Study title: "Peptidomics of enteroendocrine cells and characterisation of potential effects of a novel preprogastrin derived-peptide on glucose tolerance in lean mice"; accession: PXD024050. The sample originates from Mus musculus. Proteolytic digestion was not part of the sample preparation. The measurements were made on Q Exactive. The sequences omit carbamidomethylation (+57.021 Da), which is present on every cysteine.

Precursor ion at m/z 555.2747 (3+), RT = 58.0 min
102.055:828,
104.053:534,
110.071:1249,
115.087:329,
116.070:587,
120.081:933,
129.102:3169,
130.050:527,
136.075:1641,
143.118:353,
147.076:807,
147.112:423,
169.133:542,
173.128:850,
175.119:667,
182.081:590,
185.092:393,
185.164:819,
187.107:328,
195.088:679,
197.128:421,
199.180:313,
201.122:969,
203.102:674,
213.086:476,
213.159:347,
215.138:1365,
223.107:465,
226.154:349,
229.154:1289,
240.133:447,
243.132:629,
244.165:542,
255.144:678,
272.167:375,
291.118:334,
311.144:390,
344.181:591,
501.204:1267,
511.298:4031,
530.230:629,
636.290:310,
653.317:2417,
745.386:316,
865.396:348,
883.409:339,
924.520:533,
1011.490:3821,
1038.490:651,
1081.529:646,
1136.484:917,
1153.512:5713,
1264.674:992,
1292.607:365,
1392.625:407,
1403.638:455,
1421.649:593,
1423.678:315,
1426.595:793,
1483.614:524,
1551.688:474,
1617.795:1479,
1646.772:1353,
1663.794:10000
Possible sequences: {"RMLHDNRDDPAAPR": "90%"}
Chemical formula: C67H110N26O22S | Calculated mass: 1662.8009 Da | Intensity explained: 52% | Protein match: PDZ and LIM domain protein 3 (Pdlim3, O70209) | Organism: Mus musculus | Measured neutral mass: 1662.802 Da
What each peak is: 175.119 is y1+ | 272.167 is y2+ | 511.298 is y5+ | 1011.490 is y9+ | 201.122 is b3++ | 653.317 is b5+ | 1038.490 is b8+ | 1153.512 is b9+ | 1392.625 is b12+ | 255.144 is y2-NH3+ | 636.290 is b5-NH3+ | 1136.484 is b9-NH3+ | 1663.794 is precursor+ | 240.133 is internal PAA | 501.204 is internal DNRD | 104.053 is Imm-M | 110.071 is Imm-H